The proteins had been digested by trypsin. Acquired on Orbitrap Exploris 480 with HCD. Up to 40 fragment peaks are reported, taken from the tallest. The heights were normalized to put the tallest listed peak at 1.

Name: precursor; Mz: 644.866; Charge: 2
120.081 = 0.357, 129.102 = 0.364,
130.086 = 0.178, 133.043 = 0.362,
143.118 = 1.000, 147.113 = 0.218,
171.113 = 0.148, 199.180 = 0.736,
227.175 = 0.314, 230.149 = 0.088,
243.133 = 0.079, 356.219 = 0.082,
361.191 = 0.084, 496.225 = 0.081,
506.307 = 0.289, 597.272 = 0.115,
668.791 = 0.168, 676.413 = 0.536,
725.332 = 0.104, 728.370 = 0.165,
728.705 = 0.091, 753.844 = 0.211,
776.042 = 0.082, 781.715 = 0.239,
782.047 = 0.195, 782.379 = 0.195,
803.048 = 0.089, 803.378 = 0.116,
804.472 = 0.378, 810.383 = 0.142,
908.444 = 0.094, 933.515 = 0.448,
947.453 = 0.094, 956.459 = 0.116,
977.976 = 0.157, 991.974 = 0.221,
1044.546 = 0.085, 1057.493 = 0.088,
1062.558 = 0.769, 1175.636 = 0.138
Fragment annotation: 506.307 y4, 676.413 y6, 804.472 y7, 933.515 y8, 1062.558 y9, 1175.636 y10, 227.175 b2, 356.219 b3, 1044.546 y9-H2O, 199.180 a2, 143.118 GI-CO internal, 171.113 GI internal, 243.133 LE internal, 120.081 immonium F
Shortlist:
  LLEEQGIFLRA | 99%
Molecular formula: C59H97N15O17
Calculated monoisotopic mass: 1287.7187 Da
Backbone bonds with an ion: 6 of 10
Measured neutral mass: 1287.717 Da
Peptide ends: one end was not made by the enzyme
Order taken from the database: G6-I7, F8-A11